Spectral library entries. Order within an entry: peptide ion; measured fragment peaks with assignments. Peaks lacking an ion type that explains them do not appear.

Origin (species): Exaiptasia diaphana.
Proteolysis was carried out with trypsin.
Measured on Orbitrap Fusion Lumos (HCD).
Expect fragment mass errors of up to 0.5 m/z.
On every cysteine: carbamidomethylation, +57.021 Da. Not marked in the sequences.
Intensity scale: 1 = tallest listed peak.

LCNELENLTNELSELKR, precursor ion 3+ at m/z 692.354
175.1; 0.60 y1,
246.1; 0.42 a2,
274.1; 0.51 b2,
286.1; 0.43 y2-NH3,
303.1; 0.53 y2,
388.1; 0.41 b3,
416.2; 0.44 y3,
545.3; 0.48 y4 or y9^2+,
632.3; 0.64 y5,
659.1; 0.52 y11^2+,
723.4; 0.66 y12^2+,
745.4; 0.53 y6,
780.1; 0.62 y13^2+,
844.4; 0.40 y14^2+,
874.4; 0.40 y7,
892.6; 0.38 y15-H2O^2+,
901.6; 1.00 y15^2+,
981.5; 0.51 y16^2+,
988.4; 0.64 y8,
989.4; 0.46 y8 13C,
1089.5; 0.74 y9
How sure: 99%